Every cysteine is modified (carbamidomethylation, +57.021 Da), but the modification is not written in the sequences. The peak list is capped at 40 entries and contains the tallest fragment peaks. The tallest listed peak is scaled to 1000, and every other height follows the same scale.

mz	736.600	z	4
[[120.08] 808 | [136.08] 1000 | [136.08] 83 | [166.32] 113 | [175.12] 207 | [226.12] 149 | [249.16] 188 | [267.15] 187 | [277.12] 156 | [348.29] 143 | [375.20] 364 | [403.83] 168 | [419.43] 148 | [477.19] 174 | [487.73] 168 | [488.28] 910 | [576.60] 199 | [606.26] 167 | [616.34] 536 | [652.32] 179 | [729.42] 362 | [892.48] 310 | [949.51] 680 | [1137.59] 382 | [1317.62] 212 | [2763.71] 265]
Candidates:
1. FFEEAFQQDMEQYLSTGYLQIAER | very likely, 90%
Modifications: none
Formula: C133H191N31O43S
Theoretical neutral mass: 2942.3433 Da
Share of listed intensity explained: 70%
Bond coverage: 7 of 23
From protein: Dysbindin (DTNBP1, Q96EV8)
Protein's organism: Homo sapiens
Measured neutral mass: 2942.371 Da
Ions assigned: 120.08 is imm F, 136.08 is imm Y, 175.12 is y1, 267.15 is a2, 277.12 is internal FE, 375.20 is y3, 477.19 is internal FEEA, 488.28 is y4, 616.34 is y5, 729.42 is y6, 949.51 is y8, 1137.59 is y10

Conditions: This sample is of Homo sapiens origin. The digest was prepared with trypsin. Peptides were fragmented with HCD.